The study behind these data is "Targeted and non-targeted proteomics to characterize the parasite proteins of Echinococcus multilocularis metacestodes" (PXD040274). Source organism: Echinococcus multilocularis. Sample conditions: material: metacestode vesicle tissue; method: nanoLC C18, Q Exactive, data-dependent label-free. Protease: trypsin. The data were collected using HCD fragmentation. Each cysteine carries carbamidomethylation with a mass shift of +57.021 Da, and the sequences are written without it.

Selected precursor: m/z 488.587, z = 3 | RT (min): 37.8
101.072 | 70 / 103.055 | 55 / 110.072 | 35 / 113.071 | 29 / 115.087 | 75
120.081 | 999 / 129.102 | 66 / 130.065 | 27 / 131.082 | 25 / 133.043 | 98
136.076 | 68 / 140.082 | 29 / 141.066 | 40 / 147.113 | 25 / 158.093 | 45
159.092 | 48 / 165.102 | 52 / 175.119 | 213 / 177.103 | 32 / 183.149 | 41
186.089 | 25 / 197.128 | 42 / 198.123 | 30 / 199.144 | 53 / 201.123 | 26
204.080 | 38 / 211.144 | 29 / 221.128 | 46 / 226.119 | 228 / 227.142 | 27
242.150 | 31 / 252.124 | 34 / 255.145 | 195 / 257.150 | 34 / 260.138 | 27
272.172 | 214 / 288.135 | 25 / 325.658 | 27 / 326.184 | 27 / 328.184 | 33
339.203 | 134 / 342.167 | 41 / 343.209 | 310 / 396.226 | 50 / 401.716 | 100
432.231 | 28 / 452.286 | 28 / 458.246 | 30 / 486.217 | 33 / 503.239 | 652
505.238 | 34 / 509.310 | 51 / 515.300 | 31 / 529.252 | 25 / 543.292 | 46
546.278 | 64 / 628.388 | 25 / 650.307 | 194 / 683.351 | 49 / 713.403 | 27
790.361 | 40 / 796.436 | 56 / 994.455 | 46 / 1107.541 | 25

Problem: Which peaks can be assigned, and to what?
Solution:
175.119: y1 +R
272.172: y2 +P
343.209: y3 +A
503.239: y4 +C
252.124: y4(2+)
650.307: y5 +F
325.658: y5(2+)
211.144: b2 +IP
339.203: b3 +Q
452.286: b4 +L
509.310: b5 +G
713.403: b7 +FG
158.093: y1-NH3
255.145: y2-NH3
326.184: y3-NH3
486.217: y4-NH3
790.361: y7-H2O
994.455: y9-H2O
1107.541: y10-H2O
796.436: b8-H2O
183.149: a2
198.123: int(PQ-CO)
226.119: int(PQ)
242.150: int(QL)
396.226: int(PQLG)
543.292: int(PQLGF)
101.072: immonium Q
120.081: immonium F
133.043: immonium C(cam)

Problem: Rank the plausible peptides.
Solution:
- IPQLGFGTFCAPR (confidence 0.99)